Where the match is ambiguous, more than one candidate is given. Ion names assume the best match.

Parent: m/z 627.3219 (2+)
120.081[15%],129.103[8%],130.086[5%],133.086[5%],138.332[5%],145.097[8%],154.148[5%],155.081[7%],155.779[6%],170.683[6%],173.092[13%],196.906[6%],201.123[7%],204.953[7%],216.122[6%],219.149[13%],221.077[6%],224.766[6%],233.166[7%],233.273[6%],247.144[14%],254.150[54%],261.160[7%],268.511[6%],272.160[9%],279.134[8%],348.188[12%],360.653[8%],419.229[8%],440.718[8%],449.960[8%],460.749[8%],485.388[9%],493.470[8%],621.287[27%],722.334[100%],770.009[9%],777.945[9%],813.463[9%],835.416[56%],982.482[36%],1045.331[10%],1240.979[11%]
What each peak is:
mz,ion
348.188,y(4)
621.287,y(7) +GES
722.334,y(8) +T
835.416,y(9) +I
982.482,y(10) +F
173.092,b(2) +AT
272.160,b(3) +V
419.229,b(4) +F
129.103,y(1)-H2O
130.086,y(1)-NH3
155.081,b(2)-H2O
254.150,b(3)-H2O
145.097,a(2)
201.123,TV internal
219.149,VF-CO internal
233.166,FI-CO internal
247.144,VF internal
261.160,FI internal
120.081,immonium F
Possible sequences:
  ATVFITGESGSGK, 99%
PTMs: none; Matched intensity: 70%; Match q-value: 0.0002; Protein match: Sigma-54-dependent Fis family transcriptional regulator (THSYN_16865, A0A2K8UAK2); Protein positions: 167-179; Species: Candidatus Thiodictyon; Neutral mass: 1252.629 Da; Order not fixed by the main ion series: A1-T2, G7-S9, G10-K13

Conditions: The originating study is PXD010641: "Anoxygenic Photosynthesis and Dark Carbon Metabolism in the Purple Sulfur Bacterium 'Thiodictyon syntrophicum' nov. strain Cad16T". Sample from Candidatus Thiodictyon syntrophicum str. Cad16. Purple sulfur bacterium str. Cad16T cultures were incubated in dialysis bags in the Lake Cadagno chemocline for three months. Samples were taken during day (light) and night (dark) to compare the proteome by label-free quantitative proteomics. Sample conditions: strain: Cad16T; genome: GCA_002813775.1; material: cells from in situ dialysis bag culture; medium: autotrophic Pfennig's medium II; setting: Lake Cadagno chemocline, in situ. The protein sample was treated with trypsin for digestion. Fragment spectra were generated by HCD and measured on Q Exactive.